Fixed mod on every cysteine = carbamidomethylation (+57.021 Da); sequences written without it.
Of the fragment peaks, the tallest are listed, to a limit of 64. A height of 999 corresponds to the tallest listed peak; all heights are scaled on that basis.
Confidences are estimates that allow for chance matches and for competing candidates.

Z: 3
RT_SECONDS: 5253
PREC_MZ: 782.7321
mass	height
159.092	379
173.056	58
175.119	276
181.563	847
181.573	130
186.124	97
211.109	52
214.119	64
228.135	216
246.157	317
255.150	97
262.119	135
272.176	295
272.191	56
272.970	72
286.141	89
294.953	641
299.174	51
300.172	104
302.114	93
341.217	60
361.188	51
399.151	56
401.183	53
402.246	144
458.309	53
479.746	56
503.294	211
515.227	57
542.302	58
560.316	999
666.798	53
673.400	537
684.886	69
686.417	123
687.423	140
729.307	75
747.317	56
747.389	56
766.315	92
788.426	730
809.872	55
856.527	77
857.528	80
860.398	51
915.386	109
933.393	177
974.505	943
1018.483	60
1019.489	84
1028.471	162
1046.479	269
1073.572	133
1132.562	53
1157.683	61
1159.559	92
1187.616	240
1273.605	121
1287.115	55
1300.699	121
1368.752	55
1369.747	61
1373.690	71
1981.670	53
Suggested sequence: WLSTGSEDGIINVWDIGTGK(ac)R
Certainty: high
Elemental formula: C104H160N28O34; Error: +4.0 ppm; Share of listed intensity explained: 63%; Bond coverage: 12 of 20; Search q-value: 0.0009; Residues whose order the peaks leave open: W1-L2, S3-G9, G19-K20
Assigned peaks:
159.092 → imm. W
173.056 → DG internal
175.119 → y1
186.124 → NV-CO internal
214.119 → NV internal
228.135 → IN internal
272.176 → a2
286.141 → DGI internal
300.172 → b2
302.114 → WD internal
341.217 → IIN internal
401.183 → VWD internal
402.246 → y3
503.294 → y4
515.227 → NVWD internal
542.302 → y5-H2O
560.316 → y5
673.400 → y6
788.426 → y7
915.386 → b9-H2O
933.393 → b9
974.505 → y8
1018.483 → a10
1028.471 → b10-H2O
1046.479 → b10
1073.572 → y9
1159.559 → b11
1187.616 → y10
1273.605 → b12
1300.699 → y11

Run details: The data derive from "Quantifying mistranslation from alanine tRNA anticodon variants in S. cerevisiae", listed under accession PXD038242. The material is from Saccharomyces cerevisiae. Sample details: material: cells; medium: medium lacking leucine and uracil. Digestion: trypsin. The fragmentation method was HCD, and the measurements were made on Orbitrap Eclipse.